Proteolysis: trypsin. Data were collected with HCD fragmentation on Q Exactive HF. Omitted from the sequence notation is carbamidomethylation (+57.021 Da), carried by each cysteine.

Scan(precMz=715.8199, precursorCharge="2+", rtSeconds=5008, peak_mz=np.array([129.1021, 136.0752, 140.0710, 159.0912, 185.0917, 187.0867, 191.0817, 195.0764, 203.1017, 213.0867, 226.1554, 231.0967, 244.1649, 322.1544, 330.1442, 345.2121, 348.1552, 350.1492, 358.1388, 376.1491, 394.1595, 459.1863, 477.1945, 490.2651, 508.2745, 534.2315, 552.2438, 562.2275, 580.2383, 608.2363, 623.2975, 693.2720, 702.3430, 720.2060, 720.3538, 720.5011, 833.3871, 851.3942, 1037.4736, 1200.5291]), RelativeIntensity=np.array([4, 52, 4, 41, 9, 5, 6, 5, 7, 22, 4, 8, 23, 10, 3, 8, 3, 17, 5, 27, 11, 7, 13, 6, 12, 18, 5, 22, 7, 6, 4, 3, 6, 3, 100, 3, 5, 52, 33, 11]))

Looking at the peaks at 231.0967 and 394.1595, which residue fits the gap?
Difference 163.0628, in line with tyrosine (Y) (residue mass 163.0633).

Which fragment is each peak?
y1-18 (129.1021), imm Y (136.0752), imm W (159.0912), a2 (203.1017), b2-18 (213.0867), y2-18 (226.1554), b2 (231.0967), y2 (244.1649), internal YW-28 (322.1544), y3 (345.2121), internal YW (350.1492), b3-18 (376.1491), b3 (394.1595), internal PDYT (477.1945), y4-18 (490.2651), y4 (508.2745), a4 (552.2438), b4-18 (562.2275), b4 (580.2383), y5 (623.2975), b5-18 (693.2720), y6-18 (702.3430), y6 (720.3538), y7-18 (833.3871), y7 (851.3942), y8 (1037.4736), y9 (1200.5291)

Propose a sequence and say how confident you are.
ETYWMPDYTPK, probability 0.99

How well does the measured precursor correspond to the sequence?
The theoretical value, m/z 715.8185, yields a relative error of +2.0 ppm.